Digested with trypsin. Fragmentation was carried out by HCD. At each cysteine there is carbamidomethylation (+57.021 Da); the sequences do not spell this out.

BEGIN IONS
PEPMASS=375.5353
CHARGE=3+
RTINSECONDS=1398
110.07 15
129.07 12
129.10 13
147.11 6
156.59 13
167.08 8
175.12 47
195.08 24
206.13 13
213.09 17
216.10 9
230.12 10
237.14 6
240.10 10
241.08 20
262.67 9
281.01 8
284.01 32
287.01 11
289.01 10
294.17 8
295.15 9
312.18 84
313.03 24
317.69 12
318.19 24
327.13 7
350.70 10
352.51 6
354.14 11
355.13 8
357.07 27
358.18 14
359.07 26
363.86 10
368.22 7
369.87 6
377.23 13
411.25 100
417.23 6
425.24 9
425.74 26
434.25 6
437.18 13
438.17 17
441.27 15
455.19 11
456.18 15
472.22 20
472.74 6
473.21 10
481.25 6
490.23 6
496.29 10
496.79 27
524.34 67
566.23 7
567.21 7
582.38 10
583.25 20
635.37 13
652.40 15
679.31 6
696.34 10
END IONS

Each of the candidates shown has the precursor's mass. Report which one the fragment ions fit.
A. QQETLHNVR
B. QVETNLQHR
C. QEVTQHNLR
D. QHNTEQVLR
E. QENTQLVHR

Answer: E
Matched b and y ion counts: 1 for A, 3 for B, 2 for C, 1 for D and 10 for E.

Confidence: 99%
Peak assignments: imm H at 110.07 | y(2)^2+ at 156.59 | y(1) at 175.12 | y(3)^2+ at 206.13 | internal-NT at 216.10 | a(2) at 230.12 | internal-VH at 237.14 | b(2)-H2O at 240.10 | b(2)-NH3 at 241.08 | y(4)^2+ at 262.67 | y(2)-H2O at 294.17 | y(2)-NH3 at 295.15 | y(2) at 312.18 | y(5)-NH3^2+ at 318.19 | b(3)-H2O at 354.14 | b(3)-NH3 at 355.13 | y(6)-H2O^2+ at 368.22 | y(6)^2+ at 377.23 | y(3) at 411.25 | y(7)-H2O^2+ at 425.24 | y(7)-NH3^2+ at 425.74 | y(7)^2+ at 434.25 | b(4)-H2O at 455.19 | b(4)-NH3 at 456.18 | y(4) at 524.34 | b(5)-H2O at 583.25 | y(5)-NH3 at 635.37 | y(5) at 652.40 | b(6)-H2O at 696.34